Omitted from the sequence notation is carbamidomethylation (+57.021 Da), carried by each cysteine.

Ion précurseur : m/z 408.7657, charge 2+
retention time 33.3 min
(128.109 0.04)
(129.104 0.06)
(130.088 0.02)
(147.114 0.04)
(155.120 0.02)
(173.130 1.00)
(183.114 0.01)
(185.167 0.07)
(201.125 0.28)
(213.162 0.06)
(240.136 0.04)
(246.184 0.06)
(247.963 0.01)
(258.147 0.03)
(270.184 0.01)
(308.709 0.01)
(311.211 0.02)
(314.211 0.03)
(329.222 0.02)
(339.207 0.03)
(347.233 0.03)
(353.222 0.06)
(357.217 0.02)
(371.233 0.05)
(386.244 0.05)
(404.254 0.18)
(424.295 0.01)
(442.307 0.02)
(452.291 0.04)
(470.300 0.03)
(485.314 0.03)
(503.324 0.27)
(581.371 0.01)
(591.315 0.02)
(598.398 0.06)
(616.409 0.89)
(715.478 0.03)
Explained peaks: 129.104 = y1-H2O, 130.088 = y1-NH3, 147.114 = y1, 173.130 = a2, 183.114 = b2-H2O, 185.167 = internal VI-CO, 201.125 = b2, 213.162 = internal VI, 240.136 = internal VGT-H2O, 246.184 = y2, 258.147 = internal VGT, 270.184 = internal IVG, 308.709 = y6 2+, 314.211 = b3, 329.222 = y3-H2O, 347.233 = y3, 357.217 = internal VGTV, 371.233 = internal IVGT, 386.244 = y4-H2O, 404.254 = y4, 442.307 = a5, 452.291 = b5-H2O, 470.300 = b5, 485.314 = y5-H2O, 503.324 = y5, 598.398 = y6-H2O, 616.409 = y6, 715.478 = y7
Plausible peptides:
1) TVIVGTVK, 99%
Modified residues: none
Monoisotopic mass: 815.5117 Da
Precursor mass error: +6.4 ppm
Bonds covered: 7 of 7
Residues the ladder does not order: none

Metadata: Sample: Homo sapiens. MS/MS fragmentation: HCD.